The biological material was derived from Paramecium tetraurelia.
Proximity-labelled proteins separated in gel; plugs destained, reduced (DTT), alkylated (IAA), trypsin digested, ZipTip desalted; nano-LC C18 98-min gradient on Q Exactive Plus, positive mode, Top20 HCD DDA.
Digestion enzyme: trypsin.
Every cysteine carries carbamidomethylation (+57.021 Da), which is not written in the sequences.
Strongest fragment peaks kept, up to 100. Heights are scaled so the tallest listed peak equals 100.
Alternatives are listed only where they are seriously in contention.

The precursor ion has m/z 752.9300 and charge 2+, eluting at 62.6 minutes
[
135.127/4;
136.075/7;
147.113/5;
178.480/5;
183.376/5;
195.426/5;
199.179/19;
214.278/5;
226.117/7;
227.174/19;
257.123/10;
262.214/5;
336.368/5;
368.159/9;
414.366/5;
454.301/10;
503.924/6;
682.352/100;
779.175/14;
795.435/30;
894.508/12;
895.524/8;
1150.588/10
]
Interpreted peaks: y5 at 682.352; y6 at 795.435; b2 at 227.174; a2 at 199.179; y7 at 894.508; QQ internal at 257.123; Imm-Y at 136.075; PQ internal at 226.117; y1 at 147.113
Candidate peptides:
1. LLQQQVLPQYFK (confidence 90%)
Calculated monoisotopic mass: 1503.8449 Da | Matched intensity: 69% | Bond coverage: 5 of 11 | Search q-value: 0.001 | Observed mass: 1503.845 Da